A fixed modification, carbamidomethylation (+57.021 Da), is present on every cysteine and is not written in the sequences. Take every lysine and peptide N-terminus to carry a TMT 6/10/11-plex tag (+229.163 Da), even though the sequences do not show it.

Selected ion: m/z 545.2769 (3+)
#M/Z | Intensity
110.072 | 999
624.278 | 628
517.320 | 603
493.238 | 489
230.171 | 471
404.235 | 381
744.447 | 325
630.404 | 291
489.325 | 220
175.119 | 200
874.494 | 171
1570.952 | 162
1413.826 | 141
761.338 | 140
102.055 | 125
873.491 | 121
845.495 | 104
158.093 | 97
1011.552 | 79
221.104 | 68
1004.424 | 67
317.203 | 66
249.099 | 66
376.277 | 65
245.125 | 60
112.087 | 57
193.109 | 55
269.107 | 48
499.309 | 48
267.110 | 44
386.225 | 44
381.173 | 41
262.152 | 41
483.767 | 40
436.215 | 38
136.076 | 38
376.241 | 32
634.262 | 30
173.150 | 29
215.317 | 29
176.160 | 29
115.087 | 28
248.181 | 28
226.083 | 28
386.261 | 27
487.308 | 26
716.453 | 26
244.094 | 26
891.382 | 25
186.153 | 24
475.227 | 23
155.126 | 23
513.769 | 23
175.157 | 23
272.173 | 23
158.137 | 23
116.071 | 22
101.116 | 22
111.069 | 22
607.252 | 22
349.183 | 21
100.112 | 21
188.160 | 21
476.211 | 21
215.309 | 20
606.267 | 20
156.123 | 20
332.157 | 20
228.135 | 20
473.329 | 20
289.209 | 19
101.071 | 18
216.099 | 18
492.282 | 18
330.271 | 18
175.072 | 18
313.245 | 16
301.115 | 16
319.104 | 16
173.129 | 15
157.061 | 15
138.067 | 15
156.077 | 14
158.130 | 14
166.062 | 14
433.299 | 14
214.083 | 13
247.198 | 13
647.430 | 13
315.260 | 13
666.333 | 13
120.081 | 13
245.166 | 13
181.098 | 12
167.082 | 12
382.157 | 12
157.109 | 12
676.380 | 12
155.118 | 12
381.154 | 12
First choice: SSIINEHMGSSSR (prob. 0.99)
Molecular formula: C63[13C]4H113N20[15N]O24S; Monoisotopic mass: 1632.8093 Da; Mass error: -0.2 ppm; Share of listed intensity explained: 78%; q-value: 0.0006; From protein: Histone-lysine N-methyltransferase 2A (KMT2A, Q03164); Observed mass: 1632.809 Da; Residues whose order the peaks leave open: none
Explained peaks: 175.119 y1+, 262.152 y2+, 349.183 y3+, 436.215 y4+, 493.238 y5+, 624.278 y6+, 761.338 y7+, 381.173 y7++, 1004.424 y9+, 317.203 b1+, 404.235 b2+, 517.320 b3+, 630.404 b4+, 744.447 b5+, 873.491 b6+, 157.109 y1-H2O+, 158.093 y1-NH3+, 245.125 y2-NH3+, 332.157 y3-NH3+, 475.227 y5-H2O+, 476.211 y5-NH3+, 606.267 y6-H2O+, 607.252 y6-NH3+, 386.225 b2-H2O+, 499.309 b3-H2O+, 289.209 a1+, 376.241 a2+, 489.325 a3+, 716.453 a5+, 845.495 a6+, 157.061 int SS-H2O, 175.072 int SS, 216.099 int NE-CO, 226.083 int NE-H2O, 228.135 int IN, 244.094 int NE, 249.099 int EH-H2O, 267.110 int EH, 269.107 int HM, 381.154 int NEH, 102.055 imm E, 110.072 imm H, 112.087 imm R-NH3, 230.171 cleaved tag

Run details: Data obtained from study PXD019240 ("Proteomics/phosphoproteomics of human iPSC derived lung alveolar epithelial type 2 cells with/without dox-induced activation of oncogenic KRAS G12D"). The origin of the sample is Homo sapiens. Sample details: strain: iPSC line with NKX2-1 GFP and SFTPC tdTomato reporters; material: iPSC-derived alveolar epithelial type 2 cells; genotype: doxycycline-inducible KRAS G12D in AAVS1; extract: whole proteome; tmt mix: doxycycline vs vehicle. Proteins were cut into peptides with trypsin. The measurements were made on Q Exactive HF-X. Fragment peaks have been charge-reduced to 1+ wherever their charge could be determined.